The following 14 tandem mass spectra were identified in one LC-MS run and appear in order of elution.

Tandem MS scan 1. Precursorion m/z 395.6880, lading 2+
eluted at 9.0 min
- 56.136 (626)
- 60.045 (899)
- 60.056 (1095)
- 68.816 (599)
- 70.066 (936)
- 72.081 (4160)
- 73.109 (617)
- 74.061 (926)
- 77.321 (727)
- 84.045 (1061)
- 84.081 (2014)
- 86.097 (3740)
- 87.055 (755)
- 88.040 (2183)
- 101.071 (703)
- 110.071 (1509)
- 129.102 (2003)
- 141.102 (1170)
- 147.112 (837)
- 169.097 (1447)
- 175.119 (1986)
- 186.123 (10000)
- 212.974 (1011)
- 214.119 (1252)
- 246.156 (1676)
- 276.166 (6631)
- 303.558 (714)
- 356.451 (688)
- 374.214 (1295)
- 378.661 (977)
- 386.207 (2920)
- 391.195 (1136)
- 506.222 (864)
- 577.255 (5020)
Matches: {"NVADDTR": "99%"}
PTMs: none
Calculated mass: 789.3617 Da
Protein match: Serine and arginine rich splicing factor 10 (SRSF10, A0ABI0NJC2)
Position in protein: 16-22
Observed mass: 789.361 Da
Explained peaks: {"y1": 175.119, "y2": 276.166, "y3": 391.195, "y4": 506.222, "y5": 577.255, "b2": 214.119, "a1": 87.055, "a2": 186.123, "imm. V": 72.081, "imm. T": 74.061, "imm. D": 88.040}

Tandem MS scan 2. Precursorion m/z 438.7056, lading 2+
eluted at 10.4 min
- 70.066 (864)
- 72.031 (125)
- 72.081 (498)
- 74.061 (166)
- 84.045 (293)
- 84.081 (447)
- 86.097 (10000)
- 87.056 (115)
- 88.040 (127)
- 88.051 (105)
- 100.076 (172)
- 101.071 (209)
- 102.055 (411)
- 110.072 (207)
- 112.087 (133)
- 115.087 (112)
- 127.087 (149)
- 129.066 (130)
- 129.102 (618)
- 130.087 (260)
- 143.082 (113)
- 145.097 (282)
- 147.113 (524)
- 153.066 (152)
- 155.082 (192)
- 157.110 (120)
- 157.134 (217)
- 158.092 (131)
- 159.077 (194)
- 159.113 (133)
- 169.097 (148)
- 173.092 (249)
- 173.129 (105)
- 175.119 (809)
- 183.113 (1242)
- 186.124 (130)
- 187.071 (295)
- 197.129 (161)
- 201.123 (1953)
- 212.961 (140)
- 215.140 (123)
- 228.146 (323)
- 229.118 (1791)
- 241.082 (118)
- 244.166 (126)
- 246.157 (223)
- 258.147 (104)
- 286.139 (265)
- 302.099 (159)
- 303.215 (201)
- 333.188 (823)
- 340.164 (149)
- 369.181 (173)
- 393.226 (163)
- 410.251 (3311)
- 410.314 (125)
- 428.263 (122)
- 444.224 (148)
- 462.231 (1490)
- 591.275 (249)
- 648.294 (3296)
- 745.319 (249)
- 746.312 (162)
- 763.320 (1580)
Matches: {"LDGEESAR": "99%"}
PTMs: none
Calculated mass: 875.3985 Da
Protein match: Phosphoenolpyruvate carboxykinase [GTP], mitochondrial (PCK2, F1MDS3)
Position in protein: 562-569
Observed mass: 875.397 Da
Explained peaks: {"y1": 175.119, "y2": 246.157, "y3": 333.188, "y4": 462.231, "y5": 591.275, "y6": 648.294, "y7": 763.320, "b2": 229.118, "b3": 286.139, "y1-H2O": 157.110, "y1-NH3": 158.092, "y2-H2O": 228.146, "y4-H2O": 444.224, "a2": 201.123, "a3": 258.147, "int(SA)": 159.077, "int(GE)": 187.071, "int(DGE)": 302.099, "imm. E-H2O": 84.045, "imm. L/I": 86.097, "imm. D": 88.040, "imm. E": 102.055, "imm. R-NH3": 112.087}

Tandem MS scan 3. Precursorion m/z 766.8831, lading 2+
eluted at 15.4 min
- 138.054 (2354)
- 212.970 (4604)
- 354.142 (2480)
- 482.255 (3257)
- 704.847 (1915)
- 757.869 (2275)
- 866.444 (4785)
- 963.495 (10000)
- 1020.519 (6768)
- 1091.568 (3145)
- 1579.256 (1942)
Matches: {"QNQAAGPPPPNQASR": "90%"}
PTMs: none
Calculated mass: 1531.7492 Da
Protein match: Kinesin family member 13B (KIF13B, A0A3Q1NM85)
Position in protein: 1759-1773
Observed mass: 1531.752 Da
Explained peaks: {"y8": 866.444, "y9": 963.495, "y9 2+": 482.255, "y10": 1020.519, "y11": 1091.568, "b3-NH3": 354.142, "p-H2O 2+": 757.869}

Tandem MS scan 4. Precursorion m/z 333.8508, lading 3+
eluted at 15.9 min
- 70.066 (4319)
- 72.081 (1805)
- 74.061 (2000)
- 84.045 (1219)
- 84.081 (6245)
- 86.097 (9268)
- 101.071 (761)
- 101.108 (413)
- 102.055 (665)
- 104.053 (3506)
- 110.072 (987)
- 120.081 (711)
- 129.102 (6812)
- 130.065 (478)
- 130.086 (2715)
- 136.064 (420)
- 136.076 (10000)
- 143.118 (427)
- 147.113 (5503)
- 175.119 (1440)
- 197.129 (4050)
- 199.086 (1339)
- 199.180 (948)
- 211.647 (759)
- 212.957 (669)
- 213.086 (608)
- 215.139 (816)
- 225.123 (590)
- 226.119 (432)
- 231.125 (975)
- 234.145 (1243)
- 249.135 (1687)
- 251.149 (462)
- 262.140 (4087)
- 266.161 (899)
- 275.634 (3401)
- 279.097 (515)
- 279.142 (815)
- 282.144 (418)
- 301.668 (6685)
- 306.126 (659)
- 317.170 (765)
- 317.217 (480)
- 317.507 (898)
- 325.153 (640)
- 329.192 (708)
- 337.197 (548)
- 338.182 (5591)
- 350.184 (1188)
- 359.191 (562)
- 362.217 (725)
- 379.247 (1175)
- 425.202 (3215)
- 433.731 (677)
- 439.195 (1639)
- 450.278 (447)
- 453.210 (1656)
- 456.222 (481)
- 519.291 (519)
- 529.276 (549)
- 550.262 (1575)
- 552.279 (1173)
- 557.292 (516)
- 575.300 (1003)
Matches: {"KHLAPDYR": "99%"}
PTMs: none
Calculated mass: 998.5298 Da
Observed mass: 998.531 Da
Explained peaks: {"y1": 175.119, "y2": 338.182, "y3": 453.210, "y4": 550.262, "y4 2+": 275.634, "b2": 266.161, "b3": 379.247, "b4": 450.278, "b2-NH3": 249.135, "b3-NH3": 362.217, "a1": 101.108, "imm. P": 70.066, "imm. K-NH3": 84.081, "imm. L/I": 86.097, "imm. H": 110.072, "imm. Y": 136.076}

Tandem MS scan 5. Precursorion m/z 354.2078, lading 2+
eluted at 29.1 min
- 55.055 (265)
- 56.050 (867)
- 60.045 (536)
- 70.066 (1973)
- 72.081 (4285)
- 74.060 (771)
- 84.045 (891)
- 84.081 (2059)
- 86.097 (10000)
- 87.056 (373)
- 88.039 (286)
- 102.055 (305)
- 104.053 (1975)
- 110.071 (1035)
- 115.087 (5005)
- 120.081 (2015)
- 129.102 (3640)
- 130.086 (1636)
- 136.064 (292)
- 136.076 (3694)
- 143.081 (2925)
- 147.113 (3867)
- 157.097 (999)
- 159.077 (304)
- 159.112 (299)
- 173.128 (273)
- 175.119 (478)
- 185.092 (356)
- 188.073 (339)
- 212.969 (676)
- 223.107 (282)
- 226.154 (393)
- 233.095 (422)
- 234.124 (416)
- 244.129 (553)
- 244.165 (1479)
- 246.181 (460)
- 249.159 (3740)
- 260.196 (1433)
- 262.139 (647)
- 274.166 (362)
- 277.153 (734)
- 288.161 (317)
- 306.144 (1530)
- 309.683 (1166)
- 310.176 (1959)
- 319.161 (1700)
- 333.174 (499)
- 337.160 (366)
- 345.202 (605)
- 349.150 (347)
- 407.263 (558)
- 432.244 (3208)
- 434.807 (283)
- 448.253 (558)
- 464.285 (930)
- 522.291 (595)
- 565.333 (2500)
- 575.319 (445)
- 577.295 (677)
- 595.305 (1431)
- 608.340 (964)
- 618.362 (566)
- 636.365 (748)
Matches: {"AATGFLK": "99%"}
PTMs: none
Calculated mass: 706.4014 Da
Protein match: DIS3-like exonuclease 2 (DIS3L2, E1B7R0)
Position in protein: 246-252
Observed mass: 706.401 Da
Explained peaks: {"y1": 147.113, "y2": 260.196, "y3": 407.263, "y4": 464.285, "y5": 565.333, "y6": 636.365, "b2": 143.081, "b3": 244.129, "y1-H2O": 129.102, "y1-NH3": 130.086, "y5-H2O 2+": 274.166, "y6-H2O": 618.362, "y6-H2O 2+": 309.683, "y6-NH3 2+": 310.176, "a2": 115.087, "p-H2O 2+": 345.202, "int(TG)": 159.077, "int(TGF)": 306.144, "imm. T": 74.060, "imm. K-NH3": 84.081, "imm. L/I": 86.097, "imm. F": 120.081}

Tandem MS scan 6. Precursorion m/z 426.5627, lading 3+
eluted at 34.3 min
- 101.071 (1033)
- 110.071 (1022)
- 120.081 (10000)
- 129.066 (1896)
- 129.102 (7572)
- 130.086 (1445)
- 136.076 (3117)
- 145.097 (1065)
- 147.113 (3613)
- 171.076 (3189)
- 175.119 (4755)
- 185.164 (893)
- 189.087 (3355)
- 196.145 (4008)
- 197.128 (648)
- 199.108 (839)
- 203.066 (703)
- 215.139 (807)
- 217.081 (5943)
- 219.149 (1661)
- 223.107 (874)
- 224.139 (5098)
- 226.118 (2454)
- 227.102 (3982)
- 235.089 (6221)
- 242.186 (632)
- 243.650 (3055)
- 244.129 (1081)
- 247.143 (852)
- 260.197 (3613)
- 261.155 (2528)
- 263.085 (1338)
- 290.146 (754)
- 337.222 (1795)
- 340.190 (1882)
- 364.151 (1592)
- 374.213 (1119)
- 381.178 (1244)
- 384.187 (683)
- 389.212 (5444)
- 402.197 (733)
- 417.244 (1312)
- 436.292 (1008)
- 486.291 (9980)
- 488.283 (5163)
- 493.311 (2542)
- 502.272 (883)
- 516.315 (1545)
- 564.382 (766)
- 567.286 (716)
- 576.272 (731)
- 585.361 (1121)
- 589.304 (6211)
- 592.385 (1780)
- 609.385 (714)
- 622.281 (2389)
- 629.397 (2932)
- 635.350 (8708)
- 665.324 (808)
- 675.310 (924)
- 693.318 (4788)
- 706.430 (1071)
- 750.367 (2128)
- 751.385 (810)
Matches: {"KADSYGAVPELK": "99%"}
PTMs: none
Calculated mass: 1276.6663 Da
Protein match: Hydroxysteroid dehydrogenase-like protein 2 (HSDL2, A4FUZ6)
Position in protein: 284-295
Observed mass: 1276.666 Da
Explained peaks: {"y1": 147.113, "y2": 260.197, "y4": 486.291, "y4 2+": 243.650, "y5": 585.361, "b4": 402.197, "b6": 622.281, "b7": 693.318, "y1-H2O": 129.102, "y1-NH3": 130.086, "y2-H2O": 242.186, "b4-H2O": 384.187, "b7-H2O": 675.310, "a7": 665.324, "imm. Y": 136.076}

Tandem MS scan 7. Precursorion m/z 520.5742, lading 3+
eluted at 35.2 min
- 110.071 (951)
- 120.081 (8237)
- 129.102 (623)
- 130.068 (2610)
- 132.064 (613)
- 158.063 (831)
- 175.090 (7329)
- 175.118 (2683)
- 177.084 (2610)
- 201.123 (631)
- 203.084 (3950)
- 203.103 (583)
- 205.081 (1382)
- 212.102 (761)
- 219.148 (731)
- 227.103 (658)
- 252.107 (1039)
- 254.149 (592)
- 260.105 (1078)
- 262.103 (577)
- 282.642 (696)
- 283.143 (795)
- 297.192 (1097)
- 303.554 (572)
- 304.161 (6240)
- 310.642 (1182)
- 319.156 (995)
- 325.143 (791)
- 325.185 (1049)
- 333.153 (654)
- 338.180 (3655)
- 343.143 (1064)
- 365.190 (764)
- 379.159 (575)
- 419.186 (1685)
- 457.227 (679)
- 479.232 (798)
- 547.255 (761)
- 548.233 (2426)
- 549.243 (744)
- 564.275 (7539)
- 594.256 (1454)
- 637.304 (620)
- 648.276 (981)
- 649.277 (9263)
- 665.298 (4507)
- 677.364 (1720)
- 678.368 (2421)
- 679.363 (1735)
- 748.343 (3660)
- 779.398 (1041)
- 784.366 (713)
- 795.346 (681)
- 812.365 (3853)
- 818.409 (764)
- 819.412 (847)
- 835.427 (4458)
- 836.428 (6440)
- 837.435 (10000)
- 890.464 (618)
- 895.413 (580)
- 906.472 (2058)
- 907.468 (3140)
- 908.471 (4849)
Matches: {"GGHINDAFVTEDER": "99%"}
PTMs: none
Calculated mass: 1558.7012 Da
Protein match: Collectrin (CLTRN, Q0VCT4)
Position in protein: 205-218
Observed mass: 1558.701 Da
Explained peaks: {"y1": 175.118, "y2": 304.161, "y3": 419.186, "y4": 548.233, "y5": 649.277, "y5 2+": 325.143, "y6": 748.343, "y7": 895.413, "b3": 252.107, "b4": 365.190, "b5": 479.232, "b6": 594.256, "b7": 665.298, "b7 2+": 333.153, "b8": 812.365, "b7-NH3": 648.276, "b8-NH3": 795.346, "a7": 637.304, "a8": 784.366, "imm. H": 110.071, "imm. F": 120.081}
Probably mixed in: MAGTLPEYR, 2+, precursor 519.26. Ions: b2 203.084, b3 260.105, y2 338.180, y4 564.275, y5 677.364, y7 835.427

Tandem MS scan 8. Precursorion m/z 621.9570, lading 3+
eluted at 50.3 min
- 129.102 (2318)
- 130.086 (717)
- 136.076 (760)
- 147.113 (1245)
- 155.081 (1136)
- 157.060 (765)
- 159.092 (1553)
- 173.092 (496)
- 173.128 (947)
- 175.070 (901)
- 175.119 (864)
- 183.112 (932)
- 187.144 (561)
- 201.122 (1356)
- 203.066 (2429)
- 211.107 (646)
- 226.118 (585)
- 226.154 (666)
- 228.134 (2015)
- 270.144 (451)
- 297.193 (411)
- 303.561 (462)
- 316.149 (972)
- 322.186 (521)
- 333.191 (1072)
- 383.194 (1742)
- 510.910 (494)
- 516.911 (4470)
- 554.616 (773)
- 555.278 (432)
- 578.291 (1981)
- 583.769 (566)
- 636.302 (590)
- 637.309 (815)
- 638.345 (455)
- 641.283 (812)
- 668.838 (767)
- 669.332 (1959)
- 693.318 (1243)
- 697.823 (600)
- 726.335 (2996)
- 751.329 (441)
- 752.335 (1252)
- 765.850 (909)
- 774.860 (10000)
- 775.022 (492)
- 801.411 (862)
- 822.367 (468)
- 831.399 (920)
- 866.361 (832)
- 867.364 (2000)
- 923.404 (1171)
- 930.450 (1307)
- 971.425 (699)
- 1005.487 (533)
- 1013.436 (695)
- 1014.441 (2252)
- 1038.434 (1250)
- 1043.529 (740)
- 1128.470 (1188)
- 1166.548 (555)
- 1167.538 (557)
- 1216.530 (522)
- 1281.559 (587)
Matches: {"SDLPGLDKDTEDGSTWK": "99%"}
PTMs: none
Calculated mass: 1862.8534 Da
Observed mass: 1862.849 Da
Explained peaks: {"y1": 147.113, "y2": 333.191, "y5": 578.291, "y6": 693.318, "y7": 822.367, "y8": 923.404, "y9": 1038.434, "y10 2+": 583.769, "y11": 1281.559, "y11 2+": 641.283, "y12 2+": 697.823, "y13 2+": 726.335, "y14 2+": 774.860, "y14 3+": 516.911, "y15 2+": 831.399, "b2": 203.066, "b3": 316.149, "y1-H2O": 129.102, "y1-NH3": 130.086, "y14-H2O 2+": 765.850, "a2": 175.070, "int(PG)": 155.081, "int(DLPG)": 383.194, "imm. W": 159.092}

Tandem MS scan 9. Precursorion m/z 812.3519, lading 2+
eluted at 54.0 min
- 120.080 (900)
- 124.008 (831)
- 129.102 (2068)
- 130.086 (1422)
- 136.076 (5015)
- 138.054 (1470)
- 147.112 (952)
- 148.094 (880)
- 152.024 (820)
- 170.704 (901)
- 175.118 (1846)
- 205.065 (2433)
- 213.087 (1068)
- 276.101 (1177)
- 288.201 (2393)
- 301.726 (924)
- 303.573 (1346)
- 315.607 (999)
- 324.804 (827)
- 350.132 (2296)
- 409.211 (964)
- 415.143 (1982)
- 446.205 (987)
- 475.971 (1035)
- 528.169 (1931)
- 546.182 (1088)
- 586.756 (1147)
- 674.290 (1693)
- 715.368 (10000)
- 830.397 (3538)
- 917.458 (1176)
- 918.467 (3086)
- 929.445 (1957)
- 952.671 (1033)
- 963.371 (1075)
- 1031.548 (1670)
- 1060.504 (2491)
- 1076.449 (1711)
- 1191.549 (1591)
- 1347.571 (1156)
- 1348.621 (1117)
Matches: {"ETDSMMVDPTNDIR": "90%"}
PTMs: none
Calculated mass: 1622.6916 Da
Protein match: Solute carrier family 12 member 1 (SLC12A1, A0AAA9RWL3)
Position in protein: 289-302
Observed mass: 1622.689 Da
Explained peaks: {"y1": 175.118, "y2": 288.201, "y6": 715.368, "y7": 830.397, "y9": 1060.504, "y10": 1191.549, "b2-H2O": 213.087, "b4-H2O": 415.143, "b5-H2O": 546.182}

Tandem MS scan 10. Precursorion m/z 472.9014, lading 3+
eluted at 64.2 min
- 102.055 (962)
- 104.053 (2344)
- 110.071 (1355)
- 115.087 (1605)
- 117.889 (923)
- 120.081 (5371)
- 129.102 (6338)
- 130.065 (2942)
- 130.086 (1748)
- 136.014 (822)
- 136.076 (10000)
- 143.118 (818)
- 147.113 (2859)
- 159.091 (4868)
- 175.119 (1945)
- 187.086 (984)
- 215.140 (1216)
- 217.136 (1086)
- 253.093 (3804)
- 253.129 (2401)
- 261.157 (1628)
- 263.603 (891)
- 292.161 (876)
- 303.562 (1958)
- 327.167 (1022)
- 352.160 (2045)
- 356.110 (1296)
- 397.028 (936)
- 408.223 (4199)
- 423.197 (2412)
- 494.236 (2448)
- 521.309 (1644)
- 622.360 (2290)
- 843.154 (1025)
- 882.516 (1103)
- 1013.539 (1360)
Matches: {"DHVAAWDTIFNK": "99%"}
PTMs: none
Calculated mass: 1415.6834 Da
Protein match: Cholesterol side-chain cleavage enzyme, mitochondrial (CYP11A1, P00189)
Position in protein: 265-276
Observed mass: 1415.682 Da
Explained peaks: {"y1": 147.113, "y2": 261.157, "y3": 408.223, "y4": 521.309, "y5": 622.360, "b2": 253.093, "b3": 352.160, "b4": 423.197, "b5": 494.236, "y1-H2O": 129.102, "y1-NH3": 130.086, "int(TI)": 215.140, "imm. H": 110.071, "imm. F": 120.081, "imm. W": 159.091}

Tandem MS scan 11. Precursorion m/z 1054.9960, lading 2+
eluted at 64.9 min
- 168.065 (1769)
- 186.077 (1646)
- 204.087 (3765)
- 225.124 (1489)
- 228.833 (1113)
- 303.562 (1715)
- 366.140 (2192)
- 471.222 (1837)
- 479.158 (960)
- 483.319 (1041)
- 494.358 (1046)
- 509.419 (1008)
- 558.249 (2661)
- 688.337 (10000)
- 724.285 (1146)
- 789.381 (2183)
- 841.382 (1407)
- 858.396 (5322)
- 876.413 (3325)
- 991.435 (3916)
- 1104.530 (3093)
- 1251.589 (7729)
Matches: {"[Acetyl]-SLNNSSNVFLDSTPSNTNR": "90%"}
PTMs: acetylation on the N-terminus
Calculated mass: 2107.9770 Da
Protein match: Solute carrier family 12 member 1 (SLC12A1, A0AAA9RWL3)
Position in protein: 2-20
Observed mass: 2107.977 Da
Explained peaks: {"y6": 688.337, "y7": 789.381, "y8": 876.413, "y9": 991.435, "y10": 1104.530, "y11": 1251.589, "b4": 471.222, "b5": 558.249, "b8": 858.396, "b2-H2O": 225.124, "b8-NH3": 841.382}

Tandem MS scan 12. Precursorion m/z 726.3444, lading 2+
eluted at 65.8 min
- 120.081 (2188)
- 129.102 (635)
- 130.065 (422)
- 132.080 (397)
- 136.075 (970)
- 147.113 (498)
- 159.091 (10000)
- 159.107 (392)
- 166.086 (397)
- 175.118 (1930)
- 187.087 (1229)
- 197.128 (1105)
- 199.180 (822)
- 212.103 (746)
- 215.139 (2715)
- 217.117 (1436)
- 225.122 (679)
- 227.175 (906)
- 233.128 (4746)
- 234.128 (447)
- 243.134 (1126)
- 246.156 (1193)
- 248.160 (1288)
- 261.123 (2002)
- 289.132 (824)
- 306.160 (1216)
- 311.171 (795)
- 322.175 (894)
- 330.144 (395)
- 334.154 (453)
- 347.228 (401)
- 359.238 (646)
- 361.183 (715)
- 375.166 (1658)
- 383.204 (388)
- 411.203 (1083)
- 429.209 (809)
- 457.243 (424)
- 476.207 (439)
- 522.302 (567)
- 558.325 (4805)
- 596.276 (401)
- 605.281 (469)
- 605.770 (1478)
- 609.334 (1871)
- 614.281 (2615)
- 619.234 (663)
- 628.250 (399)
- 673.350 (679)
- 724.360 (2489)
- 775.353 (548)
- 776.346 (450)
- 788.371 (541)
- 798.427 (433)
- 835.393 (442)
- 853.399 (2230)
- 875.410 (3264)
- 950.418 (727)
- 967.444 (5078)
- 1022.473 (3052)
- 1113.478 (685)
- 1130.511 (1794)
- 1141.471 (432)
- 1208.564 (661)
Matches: {"[Gln->pyro-Glu]-QLPYNEDSYLAR": "99%"}
PTMs: cyclisation to pyroglutamate on the N-terminus
Calculated mass: 1450.6729 Da
Protein match: Fatty acid desaturase 6 (FADS6, A2VE15)
Position in protein: 306-317
Observed mass: 1450.674 Da
Explained peaks: {"y1": 175.118, "y2": 246.156, "y3": 359.238, "y4": 522.302, "y5": 609.334, "y6": 724.360, "y7": 853.399, "y8": 967.444, "y9": 1130.511, "y10 2+": 614.281, "b2": 225.122, "b3": 322.175, "y7-H2O": 835.393, "y8-NH3": 950.418, "y9-NH3": 1113.478, "y10-H2O 2+": 605.281, "y10-NH3 2+": 605.770, "a2": 197.128, "int(PYN)": 375.166, "int(PYNED)": 619.234, "imm. Y": 136.075}
Probably mixed in: ELWFSDDPNVTK, 2+, precursor 725.84. Ions: y1 147.113, b2 243.134, y2 248.160, y3 347.228, b3 429.209, y5 558.325, y6 673.350, y7 788.371, y8 875.410, y9 1022.473

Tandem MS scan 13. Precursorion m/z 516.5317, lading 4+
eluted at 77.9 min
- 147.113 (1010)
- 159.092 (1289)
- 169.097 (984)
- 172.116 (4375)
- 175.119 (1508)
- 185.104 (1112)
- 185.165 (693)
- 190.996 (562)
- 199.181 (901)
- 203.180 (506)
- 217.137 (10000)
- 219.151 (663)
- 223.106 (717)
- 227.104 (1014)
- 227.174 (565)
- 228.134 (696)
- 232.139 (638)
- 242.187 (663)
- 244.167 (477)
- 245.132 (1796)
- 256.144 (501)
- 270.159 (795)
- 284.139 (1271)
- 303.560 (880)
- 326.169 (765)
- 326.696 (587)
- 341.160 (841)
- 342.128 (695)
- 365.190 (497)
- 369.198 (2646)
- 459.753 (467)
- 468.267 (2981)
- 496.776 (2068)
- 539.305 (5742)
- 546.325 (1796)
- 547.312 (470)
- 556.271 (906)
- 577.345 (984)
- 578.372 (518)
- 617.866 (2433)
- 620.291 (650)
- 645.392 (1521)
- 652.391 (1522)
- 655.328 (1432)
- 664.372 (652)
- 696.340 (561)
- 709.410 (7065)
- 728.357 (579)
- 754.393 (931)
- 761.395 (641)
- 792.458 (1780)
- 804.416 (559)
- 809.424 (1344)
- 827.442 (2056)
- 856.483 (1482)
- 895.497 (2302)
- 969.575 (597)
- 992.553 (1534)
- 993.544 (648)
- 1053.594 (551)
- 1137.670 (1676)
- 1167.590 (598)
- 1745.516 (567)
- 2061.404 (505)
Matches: {"MILVNHLSYPWGLAVHGR": "99%"}
PTMs: none
Calculated mass: 2062.0935 Da
Protein match: Low-density lipoprotein receptor-related protein 2 (LRP2, F1N6H1)
Position in protein: 1951-1968
Observed mass: 2062.098 Da
Explained peaks: {"y1": 175.119, "y2": 232.139, "y3": 369.198, "y3 2+": 185.104, "y4": 468.267, "y5": 539.305, "y5 2+": 270.159, "y6": 652.391, "y6 2+": 326.696, "y7": 709.410, "y8": 895.497, "y9": 992.553, "y9 2+": 496.776, "b2": 245.132, "b13-NH3 2+": 754.393, "a2": 217.137, "int(IL-CO)": 199.181, "int(IL)": 227.174, "int(PW-CO)": 256.144, "int(PW)": 284.139, "int(PWG)": 341.160, "int(NHL)": 365.190, "imm. W": 159.092}

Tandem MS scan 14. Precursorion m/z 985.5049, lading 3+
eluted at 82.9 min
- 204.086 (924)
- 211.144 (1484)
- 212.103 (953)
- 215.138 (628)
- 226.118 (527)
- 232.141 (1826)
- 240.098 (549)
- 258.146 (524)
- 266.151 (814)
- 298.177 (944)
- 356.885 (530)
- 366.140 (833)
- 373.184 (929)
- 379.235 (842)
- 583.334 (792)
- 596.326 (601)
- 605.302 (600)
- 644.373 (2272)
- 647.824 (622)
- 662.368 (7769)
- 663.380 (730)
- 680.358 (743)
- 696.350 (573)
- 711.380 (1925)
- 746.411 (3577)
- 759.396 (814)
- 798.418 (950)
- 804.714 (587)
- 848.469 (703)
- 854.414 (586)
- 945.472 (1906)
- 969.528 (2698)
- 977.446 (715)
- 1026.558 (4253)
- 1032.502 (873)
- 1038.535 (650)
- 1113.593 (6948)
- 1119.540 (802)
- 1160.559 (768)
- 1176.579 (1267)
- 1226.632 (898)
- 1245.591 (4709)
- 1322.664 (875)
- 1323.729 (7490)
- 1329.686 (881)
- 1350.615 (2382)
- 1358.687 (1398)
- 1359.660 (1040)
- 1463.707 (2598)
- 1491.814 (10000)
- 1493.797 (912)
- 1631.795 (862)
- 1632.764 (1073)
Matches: {"FPQPIQSFSSGC[Propionamide]IPAPLSGPIDVLAEGR": "98%"}
PTMs: propionamide on C12
Calculated mass: 2953.5008 Da
Protein match: Phosphoribosylformylglycinamidine synthase (PFAS, F1N4K1)
Position in protein: 183-210
Observed mass: 2953.493 Da
Explained peaks: {"y2": 232.141, "y6": 644.373, "y7": 759.396, "y9": 969.528, "y10": 1026.558, "y11": 1113.593, "y13": 1323.729, "y13 2+": 662.368, "y15": 1491.814, "y15 2+": 746.411, "b3": 373.184, "b5": 583.334, "b6": 711.380, "b7": 798.418, "b8": 945.472, "b9": 1032.502, "b10": 1119.540, "b11": 1176.579, "b12": 1350.615, "b13": 1463.707, "b15": 1631.795, "int(PI)": 211.144, "int(PQ)": 226.118, "int(LSG)": 258.146, "int(PAP)": 266.151, "int(PLS)": 298.177, "int(IPAP)": 379.235}

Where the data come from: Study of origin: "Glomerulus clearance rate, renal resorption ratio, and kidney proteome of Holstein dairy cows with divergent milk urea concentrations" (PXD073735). Source species: Bos taurus. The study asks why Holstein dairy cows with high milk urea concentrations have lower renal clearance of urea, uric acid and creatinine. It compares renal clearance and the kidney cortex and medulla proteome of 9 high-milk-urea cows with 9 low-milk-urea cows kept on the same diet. Experimental condition: strain: German Holstein; material: kidney cortex and medulla; medium: total mixed ration, 15% crude protein. For digestion, trypsin was used. The experiment used Q Exactive HF as its mass spectrometer.